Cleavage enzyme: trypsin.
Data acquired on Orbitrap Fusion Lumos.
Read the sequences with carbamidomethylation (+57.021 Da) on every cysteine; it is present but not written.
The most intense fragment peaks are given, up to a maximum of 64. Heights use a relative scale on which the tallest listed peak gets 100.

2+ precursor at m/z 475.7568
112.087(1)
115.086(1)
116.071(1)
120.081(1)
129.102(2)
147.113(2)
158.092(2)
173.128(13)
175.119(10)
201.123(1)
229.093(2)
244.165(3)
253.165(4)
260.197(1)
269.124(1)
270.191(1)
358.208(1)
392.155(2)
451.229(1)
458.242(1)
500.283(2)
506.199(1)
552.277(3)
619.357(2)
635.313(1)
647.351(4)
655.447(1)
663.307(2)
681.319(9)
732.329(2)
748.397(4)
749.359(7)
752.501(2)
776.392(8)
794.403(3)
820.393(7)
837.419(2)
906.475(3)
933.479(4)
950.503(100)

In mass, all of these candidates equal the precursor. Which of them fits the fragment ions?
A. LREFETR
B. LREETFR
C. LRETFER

Option: C; peptide: LRETFER. Matched b and y ion counts: 6 for A, 6 for B and 9 for C.

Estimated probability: 99%
Ion assignments: parent = 950.503; y1 = 175.119; y5 = 681.319; b6 = 776.392; y6-17 = 820.393; b2-17 = 253.165; b5 = 647.351; a6 = 748.397; y4 = 552.277; a5 = 619.357; y1-17 = 158.092; y5-18 = 663.307; b4 = 500.283; y6 = 837.419; imm F = 120.081; b2 = 270.191; y3 = 451.229; imm R-17 = 112.087